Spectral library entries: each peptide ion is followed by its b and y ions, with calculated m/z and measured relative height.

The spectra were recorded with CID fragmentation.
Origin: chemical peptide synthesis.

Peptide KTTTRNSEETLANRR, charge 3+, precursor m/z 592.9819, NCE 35
166.102=1 (b3^2+), 166.114=1 (y2^2+), 175.119=11 (y1)
223.135=1 (y3^2+), 230.150=1 (b2), 258.654=2 (y4^2+)
315.196=4 (y5^2+), 331.198=2 (b3), 331.220=2 (y2)
351.698=1 (b6^2+), 365.720=100 (y6^2+), 395.214=1 (b7^2+)
430.241=74 (y7^2+), 432.245=1 (b4), 445.263=19 (y3)
494.762=4 (y8^2+), 516.300=19 (y4), 524.257=8 (b9^2+)
538.278=14 (y9^2+), 574.781=16 (b10^2+), 595.300=2 (y10^2+)
629.384=3 (y5), 631.323=12 (b11^2+), 666.841=3 (b12^2+)
673.350=1 (y11^2+), 702.389=3 (b6), 723.863=3 (b13^2+)
723.874=3 (y12^2+), 730.432=6 (y6), 774.398=17 (y13^2+)
789.421=5 (b7), 801.913=80 (b14^2+), 824.922=14 (y14^2+)
859.474=3 (y7), 918.464=31 (b8), 988.517=1 (y8)
1047.506=28 (b9), 1075.549=1 (y9), 1148.554=1 (b10)
1189.592=1 (y10), 1261.638=1 (b11), 1332.675=2 (b12)
1446.718=1 (b13), 1446.741=1 (y12)

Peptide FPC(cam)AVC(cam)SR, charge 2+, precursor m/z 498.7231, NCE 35
175.119=5 (y1), 245.128=6 (b2), 261.129=1 (y4^2+)
262.151=3 (y2), 376.663=18 (y6^2+), 405.159=11 (b3)
422.182=18 (y3), 425.189=100 (y7^2+), 476.196=53 (b4)
521.250=25 (y4), 575.265=5 (b5), 592.287=29 (y5)
735.295=3 (b6), 752.318=49 (y6), 822.327=1 (b7)
849.371=5 (y7)

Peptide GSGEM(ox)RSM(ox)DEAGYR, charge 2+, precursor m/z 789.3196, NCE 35
331.125=1 (b4), 338.182=2 (y2), 395.204=1 (y3)
434.668=1 (b8^2+), 466.241=36 (y4), 472.693=1 (y8^2+)
478.160=1 (b5), 492.181=1 (b9^2+), 592.221=17 (b11^2+)
595.283=100 (y5), 620.732=1 (b12^2+), 624.261=29 (y10^2+)
634.261=4 (b6), 710.310=2 (y6), 717.293=6 (y12^2+)
721.293=2 (b7), 760.809=3 (y13^2+), 857.346=2 (y7)
868.329=1 (b8), 944.378=6 (y8), 983.356=54 (b9)
1100.479=1 (y9), 1112.398=18 (b10), 1183.435=3 (b11)
1240.457=1 (b12), 1376.557=1 (y11), 1403.520=4 (b13)

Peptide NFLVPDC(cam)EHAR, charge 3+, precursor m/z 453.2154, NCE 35
175.119=1 (y1), 192.111=1 (y3^2+), 246.156=1 (y2)
256.632=1 (y4^2+), 262.119=13 (b2), 336.648=1 (y5^2+)
375.203=9 (b3), 383.215=1 (y3), 394.161=1 (y6^2+)
442.688=38 (y7^2+), 474.271=3 (b4), 492.222=35 (y8^2+)
548.764=100 (y9^2+), 556.745=1 (b9^2+), 571.324=1 (b5)
592.264=1 (b10^2+), 622.298=2 (y10^2+), 672.288=1 (y5)
686.351=1 (b6), 787.315=1 (y6), 846.381=1 (b7)
884.368=2 (y7), 975.424=1 (b8)

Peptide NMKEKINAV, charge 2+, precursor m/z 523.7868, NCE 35
189.123=6 (y2), 246.091=23 (b2), 252.118=1 (b4^2+)
303.166=6 (y3), 316.165=1 (b5^2+), 372.707=1 (b6^2+)
374.186=7 (b3), 401.245=59 (y7^2+), 416.250=8 (y4)
429.729=10 (b7^2+), 465.247=69 (b8^2+), 466.765=52 (y8^2+)
503.228=16 (b4), 544.345=21 (y5), 631.323=11 (b5)
673.388=66 (y6), 744.407=23 (b6), 801.483=100 (y7)
858.450=10 (b7), 929.487=3 (b8), 932.523=1 (y8)

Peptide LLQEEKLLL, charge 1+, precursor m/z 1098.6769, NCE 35
355.234=1 (b3), 484.277=3 (b4), 486.365=2 (y4)
613.319=13 (b5), 615.408=2 (y5), 741.414=16 (b6)
744.450=1 (y6), 854.498=63 (b7), 872.509=1 (y7)
967.582=100 (b8), 985.593=1 (y8)

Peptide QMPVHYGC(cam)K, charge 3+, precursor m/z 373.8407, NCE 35
147.113=1 (y1), 154.075=1 (y2^2+), 260.106=4 (b2)
264.118=1 (y4^2+), 297.147=3 (b5^2+), 307.143=1 (y2)
332.647=6 (y5^2+), 357.159=1 (b3), 364.165=11 (y3)
382.181=5 (y6^2+), 407.189=1 (b7^2+), 430.708=100 (y7^2+)
456.228=1 (b4), 487.205=3 (b8^2+), 496.228=4 (y8^2+)
527.228=7 (y4), 593.286=1 (b5), 664.287=1 (y5)
763.356=1 (y6), 860.408=1 (y7)

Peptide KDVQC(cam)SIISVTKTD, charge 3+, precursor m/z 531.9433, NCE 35
172.102=1 (b3^2+), 182.097=1 (y3^2+), 235.092=7 (y2)
236.132=1 (b4^2+), 244.129=1 (b2), 282.155=4 (y5^2+)
316.147=2 (b5^2+), 325.671=15 (y6^2+), 343.198=6 (b3)
359.663=9 (b6^2+), 363.187=21 (y3), 382.213=40 (y7^2+)
416.205=31 (b7^2+), 464.235=100 (y4), 471.256=5 (b4)
482.271=69 (y9^2+), 516.263=50 (b9^2+), 562.287=3 (y10^2+)
563.304=34 (y5), 565.797=31 (b10^2+), 616.321=51 (b11^2+)
626.316=2 (y11^2+), 631.287=8 (b5), 650.336=71 (y6)
680.369=44 (b12^2+), 718.319=12 (b6), 730.893=45 (b13^2+)
733.364=16 (y13^2+), 763.420=38 (y7), 831.403=59 (b7)
876.504=2 (y8), 944.487=12 (b8), 963.536=1 (y9)
1031.519=1 (b9), 1123.566=1 (y10), 1130.587=1 (b10)
1231.635=1 (b11)

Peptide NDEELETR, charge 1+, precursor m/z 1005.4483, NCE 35
359.120=1 (b3), 405.209=1 (y3), 488.162=3 (b4)
518.293=15 (y4), 601.246=1 (b5), 647.336=19 (y5)
730.289=1 (b6), 776.378=100 (y6), 831.337=1 (b7)
891.405=3 (y7)